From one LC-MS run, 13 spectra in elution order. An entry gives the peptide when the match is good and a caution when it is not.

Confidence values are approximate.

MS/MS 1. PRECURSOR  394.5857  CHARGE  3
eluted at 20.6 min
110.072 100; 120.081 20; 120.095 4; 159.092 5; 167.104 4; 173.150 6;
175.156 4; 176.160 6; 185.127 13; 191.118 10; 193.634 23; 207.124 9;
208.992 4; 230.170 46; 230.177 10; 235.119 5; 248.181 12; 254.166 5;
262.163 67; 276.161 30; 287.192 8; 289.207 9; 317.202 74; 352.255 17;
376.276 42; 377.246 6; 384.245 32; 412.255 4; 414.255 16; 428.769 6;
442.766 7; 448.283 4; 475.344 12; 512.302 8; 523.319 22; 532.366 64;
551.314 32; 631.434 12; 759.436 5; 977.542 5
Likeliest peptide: [+229.1629]-SPHVGVK[+229.1629] (0.99)
Modified residues: a TMT 6/10/11-plex tag on the N-terminus and a TMT 6/10/11-plex tag on K7
Explained intensity: 61%
Protein's organism: Homo sapiens
Observed mass: 1180.735 Da
Matched peaks: 376.276 y1, 475.344 y2, 532.366 y3, 631.434 y4, 317.202 b1, 414.255 b2, 551.314 b3, 276.161 b3++, 289.207 a1, 523.319 a3, 207.124 internal PH-CO, 235.119 internal PH, 110.072 H immonium, 230.170 intact tag

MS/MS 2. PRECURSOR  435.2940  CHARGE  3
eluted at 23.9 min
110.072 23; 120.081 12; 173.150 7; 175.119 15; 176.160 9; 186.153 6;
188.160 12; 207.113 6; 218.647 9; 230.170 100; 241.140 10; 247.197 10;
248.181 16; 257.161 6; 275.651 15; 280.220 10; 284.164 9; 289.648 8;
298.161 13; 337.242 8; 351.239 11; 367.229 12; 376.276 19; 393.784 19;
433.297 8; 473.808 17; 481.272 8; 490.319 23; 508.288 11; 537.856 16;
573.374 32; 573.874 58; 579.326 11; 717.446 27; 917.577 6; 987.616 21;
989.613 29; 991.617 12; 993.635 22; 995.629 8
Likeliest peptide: [+229.1629]-K[+229.1629]GGLGGK[+229.1629] (0.90)
Modified residues: a TMT 6/10/11-plex tag on the N-terminus, a TMT 6/10/11-plex tag on K1 and a TMT 6/10/11-plex tag on K7
Explained intensity: 28%
Protein's organism: Homo sapiens
Observed mass: 1302.860 Da
Matched peaks: 376.276 y1, 433.297 y2, 490.319 y3, 717.446 y6, 351.239 b3++, 230.170 intact tag

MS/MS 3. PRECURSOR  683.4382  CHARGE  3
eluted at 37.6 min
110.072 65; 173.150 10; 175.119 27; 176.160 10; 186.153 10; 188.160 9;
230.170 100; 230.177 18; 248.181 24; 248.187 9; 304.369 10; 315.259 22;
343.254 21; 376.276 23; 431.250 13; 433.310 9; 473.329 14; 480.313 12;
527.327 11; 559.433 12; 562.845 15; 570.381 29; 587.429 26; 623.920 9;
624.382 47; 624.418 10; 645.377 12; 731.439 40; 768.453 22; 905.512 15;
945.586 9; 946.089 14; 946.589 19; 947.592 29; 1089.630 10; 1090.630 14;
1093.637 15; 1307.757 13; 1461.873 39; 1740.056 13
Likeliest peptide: [+229.1629]-K[+229.1629]PASGPGAVVRPPK[+229.1629] (0.90)
Modified residues: a TMT 6/10/11-plex tag on the N-terminus, a TMT 6/10/11-plex tag on K1 and a TMT 6/10/11-plex tag on K14
Explained intensity: 37%
Protein's organism: Homo sapiens
Observed mass: 2047.293 Da
Matched peaks: 376.276 y1, 473.329 y2, 570.381 y3, 1461.873 y13, 731.439 y13++, 587.429 b1, 527.327 b7++, 562.845 b8++, 559.433 a1, 230.170 intact tag

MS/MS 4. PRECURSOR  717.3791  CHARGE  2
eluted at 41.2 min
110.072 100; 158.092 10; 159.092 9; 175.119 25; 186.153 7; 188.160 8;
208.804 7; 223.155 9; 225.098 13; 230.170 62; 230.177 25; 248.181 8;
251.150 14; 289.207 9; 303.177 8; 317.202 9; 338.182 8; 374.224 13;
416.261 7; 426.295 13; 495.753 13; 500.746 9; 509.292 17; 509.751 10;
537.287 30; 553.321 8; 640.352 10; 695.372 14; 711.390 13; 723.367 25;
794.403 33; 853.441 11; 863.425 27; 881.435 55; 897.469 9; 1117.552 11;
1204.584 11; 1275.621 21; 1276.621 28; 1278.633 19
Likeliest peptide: [+229.1629]-SGYWASHLAGR (0.99)
Modified residues: a TMT 6/10/11-plex tag on the N-terminus
Explained intensity: 78%
Protein's organism: Homo sapiens
Observed mass: 1432.744 Da
Matched peaks: 175.119 y1, 303.177 y3, 416.261 y4, 553.321 y5, 640.352 y6, 711.390 y7, 897.469 y8, 1117.552 y10, 317.202 b1, 374.224 b2, 537.287 b3, 723.367 b4, 794.403 b5, 881.435 b6, 509.751 b7++, 158.092 y1-NH3, 863.425 b6-H2O, 500.746 b7-H2O++, 289.207 a1, 509.292 a3, 695.372 a4, 853.441 a6, 223.155 internal HL-CO, 225.098 internal SH, 251.150 internal HL, 338.182 internal SHL, 110.072 H immonium, 159.092 W immonium, 230.170 intact tag

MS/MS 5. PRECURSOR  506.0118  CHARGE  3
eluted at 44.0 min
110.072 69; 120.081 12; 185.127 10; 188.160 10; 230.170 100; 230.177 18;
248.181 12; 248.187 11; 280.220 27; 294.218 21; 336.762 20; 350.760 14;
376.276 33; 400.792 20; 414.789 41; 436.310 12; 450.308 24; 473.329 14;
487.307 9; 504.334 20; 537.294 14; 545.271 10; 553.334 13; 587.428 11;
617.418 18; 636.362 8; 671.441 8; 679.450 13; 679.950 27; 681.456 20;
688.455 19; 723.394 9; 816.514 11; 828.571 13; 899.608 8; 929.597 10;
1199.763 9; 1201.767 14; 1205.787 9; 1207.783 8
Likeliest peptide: [+229.1629]-K[+229.1629]IQALQK[+229.1629] (0.50); [+229.1629]-K[+229.1629]LQALQK[+229.1629] (0.50)
Observed mass: 1515.014 Da
Matched peaks (first sequence): 376.276 y1, 504.334 y2, 617.418 y3, 688.455 y4, 816.514 y5, 929.597 y6, 587.428 b1, 294.218 b1++, 350.760 b2++, 828.571 b3, 414.789 b3++, 899.608 b4, 450.308 b4++, 487.307 y2-NH3, 230.170 intact tag

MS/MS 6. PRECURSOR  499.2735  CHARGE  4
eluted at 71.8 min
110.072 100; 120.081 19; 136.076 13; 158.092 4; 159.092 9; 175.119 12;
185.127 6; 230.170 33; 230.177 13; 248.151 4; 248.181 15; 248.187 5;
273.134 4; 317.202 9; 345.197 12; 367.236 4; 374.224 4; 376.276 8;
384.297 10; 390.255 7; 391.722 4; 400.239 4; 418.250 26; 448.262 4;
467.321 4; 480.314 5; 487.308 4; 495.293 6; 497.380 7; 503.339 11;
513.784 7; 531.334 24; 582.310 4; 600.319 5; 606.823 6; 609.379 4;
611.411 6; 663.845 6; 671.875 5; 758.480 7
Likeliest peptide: [+229.1629]-STLHNWMSEFK[+229.1629]R (0.99)
Modified residues: a TMT 6/10/11-plex tag on the N-terminus and a TMT 6/10/11-plex tag on K11
Explained intensity: 64%
Protein's organism: Homo sapiens
Observed mass: 1993.065 Da
Matched peaks: 175.119 y1, 448.262 y5++, 513.784 y6++, 606.823 y7++, 663.845 y8++, 317.202 b1, 418.250 b2, 531.334 b3, 391.722 b5++, 158.092 y1-NH3, 400.239 b2-H2O, 390.255 a2, 503.339 a3, 110.072 H immonium, 120.081 F immonium, 159.092 W immonium, 230.170 intact tag

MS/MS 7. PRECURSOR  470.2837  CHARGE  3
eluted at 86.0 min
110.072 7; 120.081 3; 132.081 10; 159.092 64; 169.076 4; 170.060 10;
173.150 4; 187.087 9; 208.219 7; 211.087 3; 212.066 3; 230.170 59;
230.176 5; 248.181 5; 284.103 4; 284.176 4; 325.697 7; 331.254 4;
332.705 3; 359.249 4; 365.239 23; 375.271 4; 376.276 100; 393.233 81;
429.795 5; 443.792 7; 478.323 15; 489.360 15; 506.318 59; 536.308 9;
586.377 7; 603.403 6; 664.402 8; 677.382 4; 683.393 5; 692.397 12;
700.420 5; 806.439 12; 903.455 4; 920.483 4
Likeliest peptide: [+229.1629]-YLWNNIK[+229.1629] (0.99)
Modified residues: a TMT 6/10/11-plex tag on the N-terminus and a TMT 6/10/11-plex tag on K7
Explained intensity: 79%
Observed mass: 1407.829 Da
Matched peaks: 376.276 y1, 489.360 y2, 603.403 y3, 393.233 b1, 506.318 b2, 692.397 b3, 806.439 b4, 920.483 b5, 359.249 y1-NH3, 586.377 y3-NH3, 700.420 y4-NH3, 903.455 b5-NH3, 365.239 a1, 478.323 a2, 664.402 a3, 159.092 W immonium, 230.170 intact tag

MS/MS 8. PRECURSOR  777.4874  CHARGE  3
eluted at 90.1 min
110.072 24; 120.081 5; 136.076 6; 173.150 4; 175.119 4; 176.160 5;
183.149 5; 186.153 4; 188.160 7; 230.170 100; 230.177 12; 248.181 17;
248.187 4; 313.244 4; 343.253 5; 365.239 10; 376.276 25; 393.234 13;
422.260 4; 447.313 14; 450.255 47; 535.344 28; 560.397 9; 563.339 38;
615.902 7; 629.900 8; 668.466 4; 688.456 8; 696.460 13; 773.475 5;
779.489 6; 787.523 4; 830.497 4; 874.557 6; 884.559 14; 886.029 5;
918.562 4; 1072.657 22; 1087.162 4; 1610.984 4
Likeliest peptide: [+229.1629]-YGIPIGAK[+229.1629]PTSVQLAK[+229.1629] (0.99)
Modified residues: a TMT 6/10/11-plex tag on the N-terminus, a TMT 6/10/11-plex tag on K8 and a TMT 6/10/11-plex tag on K16
Explained intensity: 76%
Protein's organism: Homo sapiens
Observed mass: 2329.440 Da
Matched peaks: 376.276 y1, 447.313 y2, 560.397 y3, 688.456 y4, 787.523 y5, 874.557 y6, 1072.657 y8, 779.489 y11++, 884.559 y13++, 393.234 b1, 450.255 b2, 563.339 b3, 773.475 b5, 830.497 b6, 629.900 b8++, 886.029 b13++, 365.239 a1, 422.260 a2, 535.344 a3, 696.460 internal PIGAK[+229.1629], 136.076 Y immonium, 230.170 intact tag

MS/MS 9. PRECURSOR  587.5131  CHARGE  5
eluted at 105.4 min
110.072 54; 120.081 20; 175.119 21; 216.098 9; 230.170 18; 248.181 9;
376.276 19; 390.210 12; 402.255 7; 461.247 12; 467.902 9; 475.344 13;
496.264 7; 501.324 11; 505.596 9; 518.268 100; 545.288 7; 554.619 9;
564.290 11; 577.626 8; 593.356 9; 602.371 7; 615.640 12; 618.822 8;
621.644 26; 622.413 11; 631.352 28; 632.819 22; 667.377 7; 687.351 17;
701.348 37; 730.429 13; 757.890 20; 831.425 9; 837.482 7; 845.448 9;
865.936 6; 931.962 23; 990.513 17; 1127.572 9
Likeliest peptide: [+229.1629]-ATVTQMEHHHLFSNILDVLGASQR (0.99)
Modified residues: a TMT 6/10/11-plex tag on the N-terminus
Explained intensity: 80%
Protein's organism: Homo sapiens
Observed mass: 2932.529 Da
Matched peaks: 175.119 y1, 390.210 y3, 461.247 y4, 518.268 y5, 631.352 y6, 845.448 y8, 402.255 b2, 501.324 b3, 602.371 b4, 730.429 b5, 990.513 b7, 1127.572 b8, 564.290 b8++, 632.819 b9++, 701.348 b10++, 467.902 b10+++, 757.890 b11++, 505.596 b11+++, 831.425 b12++, 554.619 b12+++, 931.962 b14++, 621.644 b14+++, 865.936 b13-H2O++, 216.098 internal SQ, 110.072 H immonium, 120.081 F immonium, 230.170 intact tag

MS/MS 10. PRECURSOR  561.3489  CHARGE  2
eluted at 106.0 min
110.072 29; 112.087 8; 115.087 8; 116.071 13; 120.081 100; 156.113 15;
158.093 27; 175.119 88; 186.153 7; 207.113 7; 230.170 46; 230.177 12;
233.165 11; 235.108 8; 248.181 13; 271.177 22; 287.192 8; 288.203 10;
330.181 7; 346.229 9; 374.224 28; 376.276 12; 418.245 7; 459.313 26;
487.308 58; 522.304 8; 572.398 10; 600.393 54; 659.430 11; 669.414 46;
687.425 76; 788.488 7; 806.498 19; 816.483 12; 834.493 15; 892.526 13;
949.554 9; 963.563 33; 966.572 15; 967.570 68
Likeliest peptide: [+229.1629]-GSILSFLR (0.99)
Modified residues: a TMT 6/10/11-plex tag on the N-terminus
Explained intensity: 72%
Protein's organism: Homo sapiens
Observed mass: 1120.683 Da
Matched peaks: 175.119 y1, 288.203 y2, 522.304 y4, 287.192 b1, 374.224 b2, 487.308 b3, 600.393 b4, 687.425 b5, 834.493 b6, 158.093 y1-NH3, 271.177 y2-NH3, 418.245 y3-NH3, 669.414 b5-H2O, 816.483 b6-H2O, 346.229 a2, 459.313 a3, 572.398 a4, 659.430 a5, 806.498 a6, 207.113 internal SF-CO, 235.108 internal SF, 112.087 R-NH3 immonium, 120.081 F immonium, 230.170 intact tag

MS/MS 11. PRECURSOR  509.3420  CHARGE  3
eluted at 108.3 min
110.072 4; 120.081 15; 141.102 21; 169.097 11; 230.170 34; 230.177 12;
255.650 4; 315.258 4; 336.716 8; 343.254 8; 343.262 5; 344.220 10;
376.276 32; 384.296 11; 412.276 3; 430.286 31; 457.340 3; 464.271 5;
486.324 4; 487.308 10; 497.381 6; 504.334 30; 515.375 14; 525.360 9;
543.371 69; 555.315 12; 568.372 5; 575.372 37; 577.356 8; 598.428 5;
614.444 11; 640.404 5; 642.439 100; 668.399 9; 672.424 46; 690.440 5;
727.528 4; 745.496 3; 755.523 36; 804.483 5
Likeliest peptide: [+229.1629]-LSLVLVPAQK[+229.1629] (0.99)
Modified residues: a TMT 6/10/11-plex tag on the N-terminus and a TMT 6/10/11-plex tag on K10
Explained intensity: 80%
Protein's organism: Homo sapiens
Observed mass: 1525.004 Da
Matched peaks: 376.276 y1, 504.334 y2, 575.372 y3, 672.424 y4, 336.716 y4++, 343.254 b1, 430.286 b2, 543.371 b3, 642.439 b4, 755.523 b5, 486.324 y2-H2O, 487.308 y2-NH3, 412.276 b2-H2O, 525.360 b3-H2O, 315.258 a1, 515.375 a3, 614.444 a4, 727.528 a5, 141.102 internal PA-CO, 169.097 internal PA, 230.170 intact tag

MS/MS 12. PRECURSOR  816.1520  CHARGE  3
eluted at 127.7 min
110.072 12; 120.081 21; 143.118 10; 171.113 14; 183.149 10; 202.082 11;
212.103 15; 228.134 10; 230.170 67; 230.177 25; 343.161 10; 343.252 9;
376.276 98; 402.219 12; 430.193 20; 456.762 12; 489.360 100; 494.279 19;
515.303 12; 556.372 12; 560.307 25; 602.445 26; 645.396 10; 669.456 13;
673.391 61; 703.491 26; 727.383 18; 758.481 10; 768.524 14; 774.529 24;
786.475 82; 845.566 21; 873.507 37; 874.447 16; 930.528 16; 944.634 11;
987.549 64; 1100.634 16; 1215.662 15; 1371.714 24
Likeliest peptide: [+229.1629]-IGC[+57.0215]LLSGGLDSSLVAATLLK[+229.1629] (0.99)
Modified residues: a TMT 6/10/11-plex tag on the N-terminus, carbamidomethylation on C3 and a TMT 6/10/11-plex tag on K20
Explained intensity: 77%
Protein's organism: Homo sapiens
Observed mass: 2445.434 Da
Matched peaks: 376.276 y1, 489.360 y2, 602.445 y3, 703.491 y4, 774.529 y5, 845.566 y6, 944.634 y7, 343.252 b1, 560.307 b3, 673.391 b4, 786.475 b5, 873.507 b6, 930.528 b7, 987.549 b8, 1100.634 b9, 1215.662 b10, 1371.714 b12-H2O, 645.396 a4, 758.481 a5, 143.118 internal GL-CO, 171.113 internal GL, 202.082 internal SGG, 228.134 internal GGL, 343.161 internal GGLD, 230.170 intact tag

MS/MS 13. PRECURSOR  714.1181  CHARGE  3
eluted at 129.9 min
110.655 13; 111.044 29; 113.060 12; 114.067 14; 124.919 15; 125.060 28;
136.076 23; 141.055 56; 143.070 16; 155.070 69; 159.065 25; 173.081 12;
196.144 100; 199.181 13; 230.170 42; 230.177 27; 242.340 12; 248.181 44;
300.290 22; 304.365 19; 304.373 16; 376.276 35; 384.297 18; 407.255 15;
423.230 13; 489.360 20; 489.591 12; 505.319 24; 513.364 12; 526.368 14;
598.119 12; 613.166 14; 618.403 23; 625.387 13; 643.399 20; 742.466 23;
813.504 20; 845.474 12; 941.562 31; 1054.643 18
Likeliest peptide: [+229.1629]-ALQTVAQLILELIEK[+229.1629] (0.99)
Modified residues: a TMT 6/10/11-plex tag on the N-terminus and a TMT 6/10/11-plex tag on K15
Explained intensity: 26%
Protein's organism: Homo sapiens
Observed mass: 2139.332 Da
Matched peaks: 376.276 y1, 505.319 y2, 618.403 y3, 643.399 b4, 742.466 b5, 813.504 b6, 941.562 b7, 1054.643 b8, 625.387 b4-H2O, 230.170 intact tag

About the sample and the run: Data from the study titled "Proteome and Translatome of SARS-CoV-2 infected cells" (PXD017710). The specimen is from Homo sapiens. Sample details: run type: fraction series; material: cells; fraction: 8. Enzyme: trypsin. The spectra come from Q Exactive HF, and fragmentation was by HCD.